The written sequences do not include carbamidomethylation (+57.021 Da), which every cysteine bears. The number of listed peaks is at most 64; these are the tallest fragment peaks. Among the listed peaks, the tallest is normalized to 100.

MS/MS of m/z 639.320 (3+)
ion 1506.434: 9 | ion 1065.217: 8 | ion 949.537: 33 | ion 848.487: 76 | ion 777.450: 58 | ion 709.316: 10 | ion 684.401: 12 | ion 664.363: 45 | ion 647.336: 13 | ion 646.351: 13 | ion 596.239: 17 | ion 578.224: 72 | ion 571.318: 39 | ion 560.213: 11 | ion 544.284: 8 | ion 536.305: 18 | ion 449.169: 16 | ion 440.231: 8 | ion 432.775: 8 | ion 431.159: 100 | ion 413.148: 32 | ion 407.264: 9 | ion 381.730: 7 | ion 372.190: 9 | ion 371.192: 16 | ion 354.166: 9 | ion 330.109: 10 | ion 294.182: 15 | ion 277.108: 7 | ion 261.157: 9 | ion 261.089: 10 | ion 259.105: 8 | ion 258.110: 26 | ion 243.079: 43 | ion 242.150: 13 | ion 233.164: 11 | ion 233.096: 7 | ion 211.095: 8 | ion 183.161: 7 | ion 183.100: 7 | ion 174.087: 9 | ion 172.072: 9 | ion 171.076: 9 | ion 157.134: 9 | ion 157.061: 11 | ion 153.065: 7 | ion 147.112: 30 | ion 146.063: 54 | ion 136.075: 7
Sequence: (+26.02)-M(+15.99)SSTFIGNSTAIQELFK (fairly confident)
Monoisotopic mass: 1914.9397 Da; Intensity explained: 76%; Organism: Mus musculus; Stretches of unproven order: M1-S2, S3-T4, G7-S9
Identified fragments: 146.063 (a1), 147.112 (y1), 172.072 (internal GN), 233.096 (a2), 233.164 (internal FI-CO), 242.150 (internal IQ), 243.079 (b2-H2O), 258.110 (internal QE), 259.105 (internal GNS), 261.089 (b2), 261.157 (internal FI), 294.182 (y2), 330.109 (b3-H2O), 371.192 (internal IQE), 372.190 (internal IGNS), 407.264 (y3), 431.159 (b4-H2O), 449.169 (b4), 536.305 (y4), 578.224 (b5-H2O), 596.239 (b5), 646.351 (y5-H2O), 647.336 (y5-NH3), 664.363 (y5), 709.316 (b6), 777.450 (y6), 848.487 (y7), 949.537 (y8)

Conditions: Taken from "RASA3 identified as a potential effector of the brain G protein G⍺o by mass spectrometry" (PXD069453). The sample was prepared from Mus musculus. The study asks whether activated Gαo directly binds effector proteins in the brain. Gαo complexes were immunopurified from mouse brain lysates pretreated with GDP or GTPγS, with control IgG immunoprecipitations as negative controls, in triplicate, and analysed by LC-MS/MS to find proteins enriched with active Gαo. Sample details: material: whole brain lysate immunoprecipitate; treatment: anti-Gαo IP, GTPγS; dose: 100 µM nucleotide; extract: gel plug in-gel tryptic digest. Enzyme used for proteolysis: trypsin. Instrument = Q Exactive Plus; fragmentation = HCD.